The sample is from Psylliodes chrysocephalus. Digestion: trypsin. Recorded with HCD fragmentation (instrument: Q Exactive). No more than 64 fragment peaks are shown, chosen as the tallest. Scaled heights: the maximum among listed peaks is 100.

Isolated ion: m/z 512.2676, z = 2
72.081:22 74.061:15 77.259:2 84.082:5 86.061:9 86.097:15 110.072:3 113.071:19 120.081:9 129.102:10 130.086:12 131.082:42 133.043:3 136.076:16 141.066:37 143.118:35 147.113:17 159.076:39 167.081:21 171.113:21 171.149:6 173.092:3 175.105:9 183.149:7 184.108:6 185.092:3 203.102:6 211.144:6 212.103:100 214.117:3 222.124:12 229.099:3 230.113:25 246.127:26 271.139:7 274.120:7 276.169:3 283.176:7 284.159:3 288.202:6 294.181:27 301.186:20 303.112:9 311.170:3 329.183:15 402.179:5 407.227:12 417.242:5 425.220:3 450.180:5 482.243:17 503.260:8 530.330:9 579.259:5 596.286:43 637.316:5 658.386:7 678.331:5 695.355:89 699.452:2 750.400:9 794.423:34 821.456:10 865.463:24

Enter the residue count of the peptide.
10 residues long.

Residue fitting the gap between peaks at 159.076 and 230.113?
The difference is 71.037, which corresponds to alanine (A), residue mass 71.037.

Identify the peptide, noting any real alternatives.
GTAVVNGMFK 99%

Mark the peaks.
147.113,y1
294.181,y2
425.220,y3
482.243,y4
596.286,y5
695.355,y6
794.423,y7
865.463,y8
159.076,b2
230.113,b3
329.183,b4
129.102,y1-H2O
130.086,y1-NH3
276.169,y2-H2O
579.259,y5-NH3
678.331,y6-NH3
141.066,b2-H2O
212.103,b3-H2O
311.170,b4-H2O
131.082,a2
301.186,a4
503.260,prec-H2O(2+)
143.118,int(AV-CO)
171.113,int(AV)
173.092,int(TA)
214.117,int(VN)
271.139,int(VNG)
303.112,int(NGM)
402.179,int(VNGM)
450.180,int(NGMF)
72.081,imm V
74.061,imm T
84.082,imm K-NH3
120.081,imm F

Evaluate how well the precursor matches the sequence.
The deviation from the calculated m/z of 512.2682 is -1.2 ppm.

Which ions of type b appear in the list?
b2, b3 and b4.

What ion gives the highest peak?
The ion observed at m/z 212.103 is b3-H2O. It represents the first 3 residues (GTA), charge 1+ after loss of water.

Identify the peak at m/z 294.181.
Peak at m/z 294.181, assigned y2: the last 2 residues (FK), charge 1+.